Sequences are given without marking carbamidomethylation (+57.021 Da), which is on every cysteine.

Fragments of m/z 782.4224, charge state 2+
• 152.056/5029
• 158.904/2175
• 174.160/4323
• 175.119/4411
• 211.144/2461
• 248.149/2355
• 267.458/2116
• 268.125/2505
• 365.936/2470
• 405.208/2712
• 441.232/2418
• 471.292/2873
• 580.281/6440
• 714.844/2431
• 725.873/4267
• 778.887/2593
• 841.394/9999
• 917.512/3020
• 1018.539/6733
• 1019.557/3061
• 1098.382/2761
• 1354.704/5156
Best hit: LPSTFTQLATVTER (prob. 0.90)
PTMs: none; Monoisotopic mass: 1562.8304 Da; Precursor error: -0.1 ppm; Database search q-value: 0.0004; Organism: Caenorhabditis elegans; Neutral mass: 1562.830 Da
Identified fragments: 175.12 -> y1+, 405.21 -> y3+, 917.51 -> y8+, 1018.54 -> y9+, 725.87 -> y13++, 211.14 -> b2+

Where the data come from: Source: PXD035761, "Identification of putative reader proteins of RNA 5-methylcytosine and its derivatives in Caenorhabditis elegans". Derived from Caenorhabditis elegans. The protein sample was treated with trypsin for digestion. These spectra were measured on Q Exactive. Fragments with a clear isotope pattern were recalculated as singly charged ions.